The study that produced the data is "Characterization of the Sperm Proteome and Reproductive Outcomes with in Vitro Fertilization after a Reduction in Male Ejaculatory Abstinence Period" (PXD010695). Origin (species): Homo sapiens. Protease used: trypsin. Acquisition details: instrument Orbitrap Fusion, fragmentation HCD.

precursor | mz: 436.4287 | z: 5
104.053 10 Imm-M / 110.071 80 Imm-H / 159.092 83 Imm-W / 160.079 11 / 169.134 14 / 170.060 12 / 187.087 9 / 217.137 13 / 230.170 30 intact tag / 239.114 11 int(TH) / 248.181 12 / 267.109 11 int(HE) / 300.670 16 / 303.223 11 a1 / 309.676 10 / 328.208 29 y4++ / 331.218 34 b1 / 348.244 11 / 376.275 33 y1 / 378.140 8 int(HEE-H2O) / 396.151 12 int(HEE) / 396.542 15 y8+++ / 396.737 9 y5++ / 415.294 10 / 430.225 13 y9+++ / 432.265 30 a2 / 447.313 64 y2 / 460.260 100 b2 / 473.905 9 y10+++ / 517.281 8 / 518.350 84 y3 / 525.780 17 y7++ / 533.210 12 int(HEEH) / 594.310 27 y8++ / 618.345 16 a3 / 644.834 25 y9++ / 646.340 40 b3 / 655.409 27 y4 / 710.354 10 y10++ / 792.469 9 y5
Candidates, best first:
  [TMT6plex]-TEWIMTHEEHHAAK[TMT6plex], probability 99%
Chemical formula: C91[13C]8H150N24[15N]2O27S
Precursor error: -1.0 ppm
Intensity explained: 87%
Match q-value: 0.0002
From protein: Isoform 3 of ATP-dependent 6-phosphofructokinase, muscle type (PFKM, P08237-3)
Protein positions: 68-81
Taxon: Homo sapiens
Stretches of unproven order: none